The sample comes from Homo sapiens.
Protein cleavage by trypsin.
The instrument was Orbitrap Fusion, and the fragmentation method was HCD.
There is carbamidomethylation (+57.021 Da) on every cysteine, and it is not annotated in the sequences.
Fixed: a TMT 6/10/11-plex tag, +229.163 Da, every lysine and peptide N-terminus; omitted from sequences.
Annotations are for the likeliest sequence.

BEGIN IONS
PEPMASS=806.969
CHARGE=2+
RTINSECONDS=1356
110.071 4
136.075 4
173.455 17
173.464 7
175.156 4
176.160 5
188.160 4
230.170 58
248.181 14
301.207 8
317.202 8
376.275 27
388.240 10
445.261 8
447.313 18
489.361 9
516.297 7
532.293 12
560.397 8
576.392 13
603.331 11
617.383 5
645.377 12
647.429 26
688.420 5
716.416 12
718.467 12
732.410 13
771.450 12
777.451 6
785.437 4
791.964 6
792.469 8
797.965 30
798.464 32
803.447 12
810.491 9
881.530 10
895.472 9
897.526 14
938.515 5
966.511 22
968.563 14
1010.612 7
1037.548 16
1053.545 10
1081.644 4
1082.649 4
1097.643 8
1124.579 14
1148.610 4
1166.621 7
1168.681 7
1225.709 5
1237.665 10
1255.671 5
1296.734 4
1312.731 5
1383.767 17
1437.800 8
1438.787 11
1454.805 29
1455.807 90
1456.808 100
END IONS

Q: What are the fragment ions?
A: 447.31: y(2)+; 560.40: y(3)+; 647.43: y(4)+; 718.47: y(5)+; 881.53: y(6)+; 968.56: y(7)+; 1081.64: y(8)+; 1168.68: y(9)+; 1296.73: y(10)+; 317.20: b(1)+; 445.26: b(2)+; 532.29: b(3)+; 645.38: b(4)+; 732.41: b(5)+; 895.47: b(6)+; 966.51: b(7)+; 1053.55: b(8)+; 1166.62: b(9)+; 1148.61: b(9)-H2O+; 617.38: a(4)+; 938.52: a(7)+; 797.97: prec-H2O++; 136.08: immonium Y; 230.17: cleaved tag; 798.46: prec-H2O++ isotope; 1082.65: y(8)+ isotope

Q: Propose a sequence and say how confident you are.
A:
#1 SQSLSYASLKA, high, 99%

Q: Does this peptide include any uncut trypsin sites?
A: Total missed: 1 (after K10).